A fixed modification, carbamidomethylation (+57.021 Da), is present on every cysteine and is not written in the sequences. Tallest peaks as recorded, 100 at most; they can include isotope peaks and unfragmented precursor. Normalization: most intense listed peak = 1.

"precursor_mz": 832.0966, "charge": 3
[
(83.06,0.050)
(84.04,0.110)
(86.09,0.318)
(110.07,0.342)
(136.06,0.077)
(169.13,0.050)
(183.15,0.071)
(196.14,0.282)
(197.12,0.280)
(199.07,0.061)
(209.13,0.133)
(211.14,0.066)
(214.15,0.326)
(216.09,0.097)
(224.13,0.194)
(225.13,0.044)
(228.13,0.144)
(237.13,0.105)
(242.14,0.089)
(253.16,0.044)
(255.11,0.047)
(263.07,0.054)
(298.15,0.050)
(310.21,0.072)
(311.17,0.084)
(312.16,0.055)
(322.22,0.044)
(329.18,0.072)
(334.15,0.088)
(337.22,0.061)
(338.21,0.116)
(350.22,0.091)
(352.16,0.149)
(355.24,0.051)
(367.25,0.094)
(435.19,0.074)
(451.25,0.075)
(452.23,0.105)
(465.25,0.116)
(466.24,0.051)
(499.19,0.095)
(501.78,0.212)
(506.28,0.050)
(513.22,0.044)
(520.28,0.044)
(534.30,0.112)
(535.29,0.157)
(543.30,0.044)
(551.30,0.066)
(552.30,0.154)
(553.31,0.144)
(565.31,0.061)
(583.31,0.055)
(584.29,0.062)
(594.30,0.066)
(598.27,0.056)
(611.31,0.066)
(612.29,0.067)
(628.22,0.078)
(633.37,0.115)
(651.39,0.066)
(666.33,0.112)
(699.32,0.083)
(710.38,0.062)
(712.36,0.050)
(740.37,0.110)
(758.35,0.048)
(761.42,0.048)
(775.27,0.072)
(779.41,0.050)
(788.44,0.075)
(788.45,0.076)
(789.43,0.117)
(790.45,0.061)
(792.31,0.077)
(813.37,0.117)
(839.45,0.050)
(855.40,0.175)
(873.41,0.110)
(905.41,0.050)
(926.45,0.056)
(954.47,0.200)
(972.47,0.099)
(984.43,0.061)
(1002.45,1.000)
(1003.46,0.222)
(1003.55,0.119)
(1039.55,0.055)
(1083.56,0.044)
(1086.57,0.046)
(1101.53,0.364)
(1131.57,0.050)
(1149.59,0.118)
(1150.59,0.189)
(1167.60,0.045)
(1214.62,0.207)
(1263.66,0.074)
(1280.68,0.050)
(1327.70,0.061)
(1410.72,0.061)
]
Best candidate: QLINTVHVDM[Oxidation]LIVPLRDEEDE
Match probability: 90%
Alternatives: none close
Chemical formula: C107H176N28O38S
Precursor error: +10.4 ppm
Intensity explained: 48%
Precursor neutral mass: 2493.268 Da
Order not shown by the fragments: Q1-L2, N4-M10, R16-E21
Assigned peaks: imm(L/I) 86.09, a2 214.15, b2-H2O 224.13, b2-NH3 225.13, b2 242.14, int DM[Oxidation] 263.07, b3-H2O 337.22, b3-NH3 338.21, int HVD 352.16, b3 355.24, int PLR 367.25, int NTVH 452.23, b9-H2O 2+ 501.78, b10 2+ 584.29, b6-H2O 651.39, int PLRDEE 740.37, y6-NH3 775.27, b7-H2O 788.44, b7-NH3 789.43, y6 792.31, y7 905.41, y16-NH3 2+ 954.47, y8-H2O 984.43, y8 1002.45, y8 M+1 1003.46, b9-NH3 1003.55, y9 1101.53, b10-H2O 1149.59, b10-NH3 1150.59, b10 1167.60, y10 1214.62, b11-NH3 1263.66, b11 1280.68, y11 1327.70, y12-CH4SO 1410.72

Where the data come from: Digestion of the proteins employed trypsin.